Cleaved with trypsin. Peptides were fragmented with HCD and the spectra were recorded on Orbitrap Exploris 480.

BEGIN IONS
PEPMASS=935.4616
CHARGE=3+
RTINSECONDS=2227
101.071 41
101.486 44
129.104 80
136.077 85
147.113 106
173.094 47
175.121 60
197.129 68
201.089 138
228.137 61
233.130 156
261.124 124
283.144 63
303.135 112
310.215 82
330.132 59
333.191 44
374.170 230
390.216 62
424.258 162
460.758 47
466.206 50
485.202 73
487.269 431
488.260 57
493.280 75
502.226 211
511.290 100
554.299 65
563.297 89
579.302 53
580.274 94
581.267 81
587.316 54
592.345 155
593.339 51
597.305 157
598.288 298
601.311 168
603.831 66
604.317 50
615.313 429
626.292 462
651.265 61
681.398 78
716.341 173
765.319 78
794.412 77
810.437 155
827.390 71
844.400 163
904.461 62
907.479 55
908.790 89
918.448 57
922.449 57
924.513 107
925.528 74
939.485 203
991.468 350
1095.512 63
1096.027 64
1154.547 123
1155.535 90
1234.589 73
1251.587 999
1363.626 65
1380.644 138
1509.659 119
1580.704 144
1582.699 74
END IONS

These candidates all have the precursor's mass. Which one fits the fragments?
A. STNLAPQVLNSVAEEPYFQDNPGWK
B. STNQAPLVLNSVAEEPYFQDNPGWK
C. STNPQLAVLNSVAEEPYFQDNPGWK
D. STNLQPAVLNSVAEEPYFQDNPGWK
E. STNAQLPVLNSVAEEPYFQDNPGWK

(E)
Match counts for b and y ions: 16 for A, 17 for B, 16 for C, 16 for D and 20 for E.

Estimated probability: 0.99
Peak labels: {"Imm-Q": 101.071, "y(1)-H2O": 129.104, "Imm-Y": 136.077, "y(1)": 147.113, "AE-CO internal": 173.094, "PV internal": 197.129, "AE internal": 201.089, "LN internal": 228.137, "PY-CO internal": 233.130, "PY internal": 261.124, "b(3)": 303.135, "LPV internal": 310.215, "AEE internal": 330.132, "y(2)": 333.191, "b(4)": 374.170, "y(3)": 390.216, "PVLN internal": 424.258, "b(5)-NH3": 485.202, "y(4)": 487.269, "b(5)": 502.226, "PVLNS internal": 511.290, "a(6)": 587.316, "b(6)-H2O": 597.305, "b(6)-NH3": 598.288, "y(5)": 601.311, "b(6)": 615.313, "y(10)^2+": 626.292, "y(6)": 716.341, "PYFQDN internal": 765.319, "b(8)-NH3": 794.412, "y(7)": 844.400, "b(9)-NH3": 907.479, "b(9)": 924.513, "y(8)": 991.468, "y(19)^2+": 1095.512, "y(9)": 1154.547, "y(10)": 1251.587, "y(11)": 1380.644, "y(12)": 1509.659, "y(13)": 1580.704}